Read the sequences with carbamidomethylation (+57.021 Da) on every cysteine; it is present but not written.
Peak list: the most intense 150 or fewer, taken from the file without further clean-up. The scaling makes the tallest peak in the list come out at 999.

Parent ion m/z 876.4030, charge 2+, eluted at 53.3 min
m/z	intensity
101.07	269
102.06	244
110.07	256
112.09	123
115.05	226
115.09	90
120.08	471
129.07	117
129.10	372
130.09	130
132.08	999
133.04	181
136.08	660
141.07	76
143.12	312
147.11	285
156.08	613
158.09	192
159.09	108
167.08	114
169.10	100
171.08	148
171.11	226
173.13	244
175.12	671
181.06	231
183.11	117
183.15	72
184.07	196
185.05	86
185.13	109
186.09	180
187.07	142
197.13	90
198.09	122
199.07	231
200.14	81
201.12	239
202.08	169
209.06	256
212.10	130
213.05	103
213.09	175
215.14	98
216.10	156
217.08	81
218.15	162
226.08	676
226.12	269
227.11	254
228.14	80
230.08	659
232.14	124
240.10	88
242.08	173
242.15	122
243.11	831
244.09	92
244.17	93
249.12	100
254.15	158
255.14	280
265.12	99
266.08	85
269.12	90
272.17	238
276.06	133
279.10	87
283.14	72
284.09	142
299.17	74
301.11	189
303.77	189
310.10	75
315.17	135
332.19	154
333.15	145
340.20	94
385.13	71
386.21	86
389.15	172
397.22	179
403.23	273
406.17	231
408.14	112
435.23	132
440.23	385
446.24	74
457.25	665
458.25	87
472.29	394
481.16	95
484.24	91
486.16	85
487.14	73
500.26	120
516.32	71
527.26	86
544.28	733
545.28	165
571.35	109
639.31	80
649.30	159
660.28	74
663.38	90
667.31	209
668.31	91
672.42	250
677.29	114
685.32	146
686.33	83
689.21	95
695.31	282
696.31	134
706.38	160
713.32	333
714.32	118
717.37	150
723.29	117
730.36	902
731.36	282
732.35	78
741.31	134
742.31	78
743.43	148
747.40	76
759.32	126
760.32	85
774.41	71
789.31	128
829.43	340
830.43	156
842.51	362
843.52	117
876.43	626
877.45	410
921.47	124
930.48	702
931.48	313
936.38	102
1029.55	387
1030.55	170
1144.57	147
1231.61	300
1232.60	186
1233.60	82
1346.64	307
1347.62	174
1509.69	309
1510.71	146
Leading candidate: NQYDSDVTVWSPQGR
ID confidence: firm
Modifications: none
Calculated monoisotopic mass: 1750.7911 Da
Share of listed intensity explained: 35%
Bonds covered: 12 of 14
Protein match: Proteasome subunit alpha type-1 (Prosalpha6, P12881)
Organism: Drosophila melanogaster
Observed mass: 1750.791 Da
Peak labels: Q immonium at 101.07; R-NH3 immonium at 112.09; Y immonium at 136.08; y1-NH3 at 158.09; W immonium at 159.09; y1 at 175.12; b2-NH3 at 226.08; y2 at 232.14; b2 at 243.11; int(PQG) at 283.14; b3-NH3 at 389.15; b3 at 406.17; y4-NH3 at 440.23; y4 at 457.25; int(YDSD) at 481.16; y5-NH3 at 527.26; y5 at 544.28; y5+i at 545.28; y6 at 730.36; y6+i at 731.36; y7 at 829.43; y7+i at 830.43; y8 at 930.48; y8+i at 931.48; y9 at 1029.55; y9+i at 1030.55; y10 at 1144.57; y11 at 1231.61; y11+i at 1232.60; y11+2i at 1233.60; y12 at 1346.64; y13 at 1509.69; y13+i at 1510.71

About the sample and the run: The sample is from Drosophila melanogaster. Recorded for this sample: extract: affinity pull-down. The protease used was trypsin. MS/MS on Q Exactive, fragmentation by HCD.